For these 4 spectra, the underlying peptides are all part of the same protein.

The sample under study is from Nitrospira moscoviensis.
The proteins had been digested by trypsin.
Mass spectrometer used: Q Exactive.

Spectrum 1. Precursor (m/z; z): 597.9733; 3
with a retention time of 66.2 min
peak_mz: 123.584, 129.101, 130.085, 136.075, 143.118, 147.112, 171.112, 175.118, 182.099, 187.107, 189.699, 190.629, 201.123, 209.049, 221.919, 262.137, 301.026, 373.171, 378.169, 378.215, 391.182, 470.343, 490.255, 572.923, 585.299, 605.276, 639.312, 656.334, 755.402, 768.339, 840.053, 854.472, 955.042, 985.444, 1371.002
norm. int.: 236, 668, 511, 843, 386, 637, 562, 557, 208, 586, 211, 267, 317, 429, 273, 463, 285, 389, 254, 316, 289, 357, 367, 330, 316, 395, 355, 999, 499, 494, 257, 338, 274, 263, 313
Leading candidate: DGGLKNAVVAVYDVEDK
Reliability: high, 99%
Also possible: nothing close
Peak identities: [(129.101, "y1-18"), (130.085, "y1-17"), (136.075, "immonium Y"), (143.118, "int(GL-28)"), (147.112, "y1"), (171.112, "int(GL)"), (262.137, "y2"), (373.171, "y3-18"), (391.182, "y3"), (490.255, "y4"), (585.299, "b6"), (605.276, "y5"), (639.312, "b7-17"), (656.334, "b7"), (755.402, "b8"), (768.339, "y6"), (854.472, "b9")]

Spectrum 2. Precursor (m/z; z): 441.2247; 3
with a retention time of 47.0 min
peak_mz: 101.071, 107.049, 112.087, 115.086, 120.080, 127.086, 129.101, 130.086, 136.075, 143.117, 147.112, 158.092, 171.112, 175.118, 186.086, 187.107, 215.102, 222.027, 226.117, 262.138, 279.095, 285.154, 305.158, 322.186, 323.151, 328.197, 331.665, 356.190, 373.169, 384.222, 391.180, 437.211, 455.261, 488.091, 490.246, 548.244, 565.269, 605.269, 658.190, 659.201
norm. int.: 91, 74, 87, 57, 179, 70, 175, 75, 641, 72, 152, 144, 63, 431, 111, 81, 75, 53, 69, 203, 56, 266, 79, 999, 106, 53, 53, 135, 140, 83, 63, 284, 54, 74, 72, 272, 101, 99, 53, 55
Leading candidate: NAVVAVYDVEDK
Reliability: high, 99%
Also possible: nothing close
Peak identities: [(129.101, "y1-18"), (130.086, "y1-17"), (136.075, "immonium Y"), (147.112, "y1"), (158.092, "a2"), (186.086, "b2"), (262.138, "y2"), (285.154, "b3"), (373.169, "y3-18"), (384.222, "b4"), (391.180, "y3"), (455.261, "b5"), (490.246, "y4"), (605.269, "y5")]

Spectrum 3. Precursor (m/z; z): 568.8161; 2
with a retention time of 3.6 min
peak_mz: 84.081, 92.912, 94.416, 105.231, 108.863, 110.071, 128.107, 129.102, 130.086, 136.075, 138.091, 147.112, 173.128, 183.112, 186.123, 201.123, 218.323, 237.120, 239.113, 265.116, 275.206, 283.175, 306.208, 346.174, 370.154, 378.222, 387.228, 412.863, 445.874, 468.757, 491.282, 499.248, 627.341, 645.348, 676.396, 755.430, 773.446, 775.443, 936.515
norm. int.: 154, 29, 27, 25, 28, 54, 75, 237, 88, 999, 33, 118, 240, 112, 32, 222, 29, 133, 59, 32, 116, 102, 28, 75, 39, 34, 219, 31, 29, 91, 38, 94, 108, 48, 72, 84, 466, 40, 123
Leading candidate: VTYPGKSEKK
Reliability: high, 99%
Also possible: nothing close
Peak identities: [(84.081, "immonium K-17"), (129.102, "y1-18"), (130.086, "y1-17"), (136.075, "immonium Y"), (147.112, "y1"), (173.128, "a2"), (183.112, "b2-18"), (186.123, "int(GK)"), (201.123, "b2"), (237.120, "int(TY-28)"), (265.116, "int(TY)"), (275.206, "y2"), (283.175, "int(PGK)"), (346.174, "b3-18"), (378.222, "y7-18^2"), (387.228, "y7^2"), (468.757, "y8^2"), (491.282, "y4"), (499.248, "int(PGKSE)"), (627.341, "int(PGKSEK)"), (676.396, "y6"), (755.430, "y7-18"), (773.446, "y7"), (936.515, "y8")]

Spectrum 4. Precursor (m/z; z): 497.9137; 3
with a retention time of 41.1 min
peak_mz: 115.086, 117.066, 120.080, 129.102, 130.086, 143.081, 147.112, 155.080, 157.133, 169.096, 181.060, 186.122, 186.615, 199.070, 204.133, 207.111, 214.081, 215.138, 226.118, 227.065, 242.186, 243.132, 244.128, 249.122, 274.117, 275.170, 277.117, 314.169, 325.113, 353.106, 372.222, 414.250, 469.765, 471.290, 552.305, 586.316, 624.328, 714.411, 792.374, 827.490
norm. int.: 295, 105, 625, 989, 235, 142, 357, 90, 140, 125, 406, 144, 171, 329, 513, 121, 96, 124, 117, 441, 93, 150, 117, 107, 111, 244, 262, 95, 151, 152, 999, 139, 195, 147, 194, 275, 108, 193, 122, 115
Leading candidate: EDGSFEIKDVPAGK
Reliability: high, 99%
Also possible: nothing close
Peak identities: [(120.080, "immonium F"), (129.102, "y1-18"), (130.086, "y1-17"), (147.112, "y1"), (169.096, "int(PA)"), (186.122, "y2-18"), (186.615, "y4^2"), (204.133, "y2"), (215.138, "int(EI-28)"), (226.118, "int(PAG)"), (227.065, "b2-18"), (242.186, "int(IK)"), (243.132, "int(EI)"), (244.128, "int(KD)"), (249.122, "int(FE-28)"), (275.170, "y3"), (277.117, "int(FE)"), (372.222, "y4"), (414.250, "y8^2"), (469.765, "y9-18^2"), (471.290, "y5"), (552.305, "y10^2"), (586.316, "y6"), (624.328, "y12^2"), (714.411, "y7"), (827.490, "y8")]

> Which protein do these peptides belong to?
Rhamnogalacturonan lyase domain-containing protein (NITMOv2_3655, A0A0K2GHF5).

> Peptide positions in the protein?
VTYPGKSEKK (34-43), DGGLKNAVVAVYDVEDK (80-96), NAVVAVYDVEDK (85-96), EDGSFEIKDVPAGK (217-230).

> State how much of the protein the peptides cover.
15% (41 of 265 residues).